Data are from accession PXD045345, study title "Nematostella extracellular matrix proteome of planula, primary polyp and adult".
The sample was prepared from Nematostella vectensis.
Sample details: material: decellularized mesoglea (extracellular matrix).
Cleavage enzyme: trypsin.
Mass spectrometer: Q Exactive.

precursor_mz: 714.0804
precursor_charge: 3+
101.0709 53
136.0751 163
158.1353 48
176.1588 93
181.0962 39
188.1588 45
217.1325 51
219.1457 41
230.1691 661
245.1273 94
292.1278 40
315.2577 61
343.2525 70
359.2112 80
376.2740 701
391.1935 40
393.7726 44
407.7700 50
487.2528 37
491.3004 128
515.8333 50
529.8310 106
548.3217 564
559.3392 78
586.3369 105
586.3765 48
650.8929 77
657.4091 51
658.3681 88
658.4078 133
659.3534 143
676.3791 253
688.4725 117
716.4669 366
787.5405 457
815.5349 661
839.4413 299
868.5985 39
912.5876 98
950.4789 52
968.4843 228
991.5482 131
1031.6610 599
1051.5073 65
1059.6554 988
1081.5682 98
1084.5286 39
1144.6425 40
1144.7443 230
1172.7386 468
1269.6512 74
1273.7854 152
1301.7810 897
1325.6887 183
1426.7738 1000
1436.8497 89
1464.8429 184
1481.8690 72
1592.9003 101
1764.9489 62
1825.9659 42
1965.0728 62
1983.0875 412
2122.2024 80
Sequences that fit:
1. (+229.16)-EK(+229.16)VPFIEYQGDK(+229.16) 99%
Calculated mass: 2139.2184 Da; Backbone bonds with an ion: 11 of 11; Protein: Failed axon connections homolog (NEMVEDRAFT_v1g98829, A7RZI7); Organism: Nematostella vectensis; Measured neutral mass: 2139.219 Da; Stretches of unproven order: none
Fragment ions:
376.2740	y(1)
491.3004	y(2)
548.3217	y(3)
676.3791	y(4)
839.4413	y(5)
968.4843	y(6)
1081.5682	y(7)
1325.6887	y(9)
359.2112	b(1)
716.4669	b(2)
815.5349	b(3)
912.5876	b(4)
1059.6554	b(5)
1172.7386	b(6)
1301.7810	b(7)
1464.8429	b(8)
1592.9003	b(9)
1764.9489	b(11)
658.3681	y(4)-18
659.3534	y(4)-17
950.4789	y(6)-18
688.4725	a(2)
787.5405	a(3)
1031.6610	a(5)
1144.7443	a(6)
1273.7854	a(7)
1436.8497	a(8)
217.1325	internal PF-28
245.1273	internal PF
292.1278	internal YQ
487.2528	internal PFIE
101.0709	immonium Q
136.0751	immonium Y
230.1691	cleaved tag